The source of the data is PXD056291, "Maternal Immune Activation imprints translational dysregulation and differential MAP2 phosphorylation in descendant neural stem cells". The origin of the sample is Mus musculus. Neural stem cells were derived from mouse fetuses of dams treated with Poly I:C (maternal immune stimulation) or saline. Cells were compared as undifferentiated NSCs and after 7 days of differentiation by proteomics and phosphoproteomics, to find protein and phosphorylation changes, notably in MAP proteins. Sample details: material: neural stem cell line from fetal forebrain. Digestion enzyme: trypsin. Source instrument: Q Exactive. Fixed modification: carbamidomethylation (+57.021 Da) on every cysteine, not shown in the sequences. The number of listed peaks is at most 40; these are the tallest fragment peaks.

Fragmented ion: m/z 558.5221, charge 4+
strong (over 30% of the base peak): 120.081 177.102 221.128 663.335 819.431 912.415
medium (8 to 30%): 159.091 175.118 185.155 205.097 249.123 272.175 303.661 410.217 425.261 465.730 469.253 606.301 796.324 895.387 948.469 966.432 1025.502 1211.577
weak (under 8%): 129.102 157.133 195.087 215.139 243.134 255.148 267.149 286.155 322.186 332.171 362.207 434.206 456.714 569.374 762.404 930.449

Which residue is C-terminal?
Arginine, written R.

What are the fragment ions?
{"175.12": "y1+ +R", "322.19": "y2+ +F", "469.25": "y3+ +F", "303.66": "y4++ +H", "663.34": "y5+ +G", "332.17": "y5++", "762.40": "y6+ +V", "819.43": "y7+ +G", "410.22": "y7++", "948.47": "y8+ +E", "205.10": "b2+ +GF", "930.45": "y8-H2O+", "465.73": "y8-H2O++", "177.10": "a2+", "195.09": "int. GH", "215.14": "int. LE-CO", "243.13": "int. LE", "120.08": "immonium F"}

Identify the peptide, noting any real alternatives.
GFFFDRDDVALEGVGHFFR (99%)